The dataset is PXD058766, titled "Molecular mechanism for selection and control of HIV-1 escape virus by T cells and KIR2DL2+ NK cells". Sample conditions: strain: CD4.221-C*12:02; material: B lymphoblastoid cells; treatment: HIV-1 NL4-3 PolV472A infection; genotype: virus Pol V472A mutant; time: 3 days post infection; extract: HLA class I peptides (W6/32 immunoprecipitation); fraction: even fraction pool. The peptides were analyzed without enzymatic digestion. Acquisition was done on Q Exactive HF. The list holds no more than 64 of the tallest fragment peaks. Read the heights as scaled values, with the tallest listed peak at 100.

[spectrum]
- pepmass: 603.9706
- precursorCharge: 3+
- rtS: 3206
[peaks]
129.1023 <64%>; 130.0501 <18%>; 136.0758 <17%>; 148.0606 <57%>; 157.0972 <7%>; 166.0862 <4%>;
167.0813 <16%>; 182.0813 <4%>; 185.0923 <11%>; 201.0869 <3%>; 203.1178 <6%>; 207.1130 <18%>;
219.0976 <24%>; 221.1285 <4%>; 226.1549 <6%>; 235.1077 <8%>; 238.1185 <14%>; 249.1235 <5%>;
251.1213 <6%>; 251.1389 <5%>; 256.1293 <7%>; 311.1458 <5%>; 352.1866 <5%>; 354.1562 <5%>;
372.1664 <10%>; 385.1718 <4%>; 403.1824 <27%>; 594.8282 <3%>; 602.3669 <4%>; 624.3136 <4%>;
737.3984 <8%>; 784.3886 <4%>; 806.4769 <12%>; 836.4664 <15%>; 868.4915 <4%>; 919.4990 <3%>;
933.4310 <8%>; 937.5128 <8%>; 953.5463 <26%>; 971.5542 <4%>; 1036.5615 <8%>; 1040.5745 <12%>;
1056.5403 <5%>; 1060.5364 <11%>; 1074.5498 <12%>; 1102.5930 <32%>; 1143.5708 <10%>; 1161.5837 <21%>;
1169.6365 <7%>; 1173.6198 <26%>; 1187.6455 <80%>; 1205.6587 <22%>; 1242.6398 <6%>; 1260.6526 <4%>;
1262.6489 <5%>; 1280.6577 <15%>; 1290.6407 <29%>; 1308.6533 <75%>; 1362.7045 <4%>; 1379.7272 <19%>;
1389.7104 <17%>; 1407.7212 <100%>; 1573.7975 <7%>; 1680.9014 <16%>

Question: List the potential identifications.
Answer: SFHKFHYLTFVPSAE (secure)

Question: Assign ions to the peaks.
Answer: {"y1-18": 130.05, "immonium Y": 136.08, "y1": 148.06, "PS-28 internal": 157.10, "PS-18 internal": 167.08, "PS internal": 185.09, "y2-18": 201.09, "a2": 207.11, "y2": 219.10, "TF-28 internal": 221.13, "b2": 235.11, "PSA-18 internal": 238.12, "TF internal": 249.12, "PSA internal": 256.13, "b3-18": 354.16, "b3": 372.17, "y4-18": 385.17, "y4": 403.18, "b6": 784.39, "b8": 1060.54, "b9-18": 1143.57, "b9": 1161.58, "a10": 1280.66, "b10-18": 1290.64, "b10": 1308.65, "a11": 1379.73, "b11-18": 1389.71, "b11": 1407.72, "b13-18": 1573.80}

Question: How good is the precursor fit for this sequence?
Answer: Error in ppm: +0.8 (calculated m/z 603.9701).